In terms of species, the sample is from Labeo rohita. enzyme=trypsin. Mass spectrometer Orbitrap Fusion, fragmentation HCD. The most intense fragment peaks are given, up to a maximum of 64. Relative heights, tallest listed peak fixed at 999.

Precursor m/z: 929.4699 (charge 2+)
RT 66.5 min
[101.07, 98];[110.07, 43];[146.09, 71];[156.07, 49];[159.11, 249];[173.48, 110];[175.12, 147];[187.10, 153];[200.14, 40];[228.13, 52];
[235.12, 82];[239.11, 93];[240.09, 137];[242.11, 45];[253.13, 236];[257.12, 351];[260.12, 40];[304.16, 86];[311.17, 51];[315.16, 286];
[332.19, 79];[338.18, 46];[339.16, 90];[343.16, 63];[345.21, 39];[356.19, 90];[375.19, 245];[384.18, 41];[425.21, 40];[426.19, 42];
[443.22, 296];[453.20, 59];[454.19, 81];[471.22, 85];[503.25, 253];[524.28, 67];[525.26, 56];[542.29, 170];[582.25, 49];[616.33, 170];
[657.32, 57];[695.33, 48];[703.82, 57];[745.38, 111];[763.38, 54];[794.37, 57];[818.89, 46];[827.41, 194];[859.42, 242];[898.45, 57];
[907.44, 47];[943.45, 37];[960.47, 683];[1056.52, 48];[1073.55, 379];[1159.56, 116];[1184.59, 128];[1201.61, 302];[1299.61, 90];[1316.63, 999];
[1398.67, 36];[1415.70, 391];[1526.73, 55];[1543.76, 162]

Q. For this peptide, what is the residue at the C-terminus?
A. Arginine (R).

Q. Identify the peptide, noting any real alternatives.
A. SVQQVDQLTNELQAER
Assignment confidence: very high

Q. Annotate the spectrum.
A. y1+ (175.12) | y2+ (304.16) | y3+ (375.19) | y4+ (503.25) | y5+ (616.33) | y6+ (745.38) | y7+ (859.42) | y8+ (960.47) | y9+ (1073.55) | y10+ (1201.61) | y11+ (1316.63) | y12+ (1415.70) | y13+ (1543.76) | b2+ (187.10) | b3+ (315.16) | b4+ (443.22) | b5+ (542.29) | b6+ (657.32) | b8+ (898.45) | y9-NH3+ (1056.52) | y10-NH3+ (1184.59) | y11-NH3+ (1299.61) | y12-NH3+ (1398.67) | y13-NH3+ (1526.73) | y13-H2O++ (763.38) | y14-H2O++ (827.41) | b4-H2O+ (425.21) | b4-NH3+ (426.19) | b5-H2O+ (524.28) | b5-NH3+ (525.26) | a2+ (159.11) | int VQ-CO (200.14) | int VQ (228.13) | int QQ (257.12) | int QVD (343.16) | int VQQ (356.19) | int QQVD (471.22) | Imm-Q (101.07)

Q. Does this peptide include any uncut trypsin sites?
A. The peptide contains none.

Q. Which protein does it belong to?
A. Myosin-11-like isoform X1 (ROHU_015601, A0A498NNZ3), residues 1638 to 1653.

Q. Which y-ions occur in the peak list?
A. y1, y2, y3, y4, y5, y6, y7, y8, y9, y10, y11, y12 and y13.

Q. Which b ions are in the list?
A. b2, b3, b4, b5, b6 and b8.